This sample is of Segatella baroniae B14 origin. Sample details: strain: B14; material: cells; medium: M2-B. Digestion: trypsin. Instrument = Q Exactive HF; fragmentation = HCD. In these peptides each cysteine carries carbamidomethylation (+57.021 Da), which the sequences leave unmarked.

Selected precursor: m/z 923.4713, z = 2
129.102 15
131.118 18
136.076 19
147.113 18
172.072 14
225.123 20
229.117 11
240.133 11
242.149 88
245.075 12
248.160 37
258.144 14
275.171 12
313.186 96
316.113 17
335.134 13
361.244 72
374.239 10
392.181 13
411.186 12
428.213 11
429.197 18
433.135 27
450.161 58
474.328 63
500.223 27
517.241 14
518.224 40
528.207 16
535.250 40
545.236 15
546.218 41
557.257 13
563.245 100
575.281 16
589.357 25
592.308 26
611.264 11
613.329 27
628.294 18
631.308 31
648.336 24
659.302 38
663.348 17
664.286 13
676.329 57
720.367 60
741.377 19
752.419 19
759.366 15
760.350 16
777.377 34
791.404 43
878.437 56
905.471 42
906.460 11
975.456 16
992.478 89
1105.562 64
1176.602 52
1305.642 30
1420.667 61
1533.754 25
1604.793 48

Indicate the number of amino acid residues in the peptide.
Number of residues: 17.

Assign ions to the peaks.
147.113: y1, 275.171: y2, 374.239: y3, 592.308: y4, 663.348: y5, 720.367: y6, 791.404: y7, 878.437: y8, 992.478: y9, 1105.562: y10, 1176.602: y11, 1305.642: y12, 1420.667: y13, 1533.754: y14, 1604.793: y15, 242.149: b2, 313.186: b3, 741.377: b7, 129.102: y1-H2O, 258.144: y2-NH3, 575.281: y4-NH3, 975.456: y9-NH3, 225.123: b2-NH3, 229.117: internal LD, 245.075: internal DE, 316.113: internal DEA, 428.213: internal QALD, 429.197: internal ALDE, 517.241: internal AW(+31.99)VQ

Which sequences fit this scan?
IQALDEALNSAGAW(+31.99)VQK, probability 90%

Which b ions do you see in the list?
b2, b3 and b7.

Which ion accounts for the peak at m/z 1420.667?
For m/z 1420.667, the assignment is y13: the last 13 residues (DEALNSAGAWVQK), charge 1+.

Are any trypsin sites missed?
None were missed.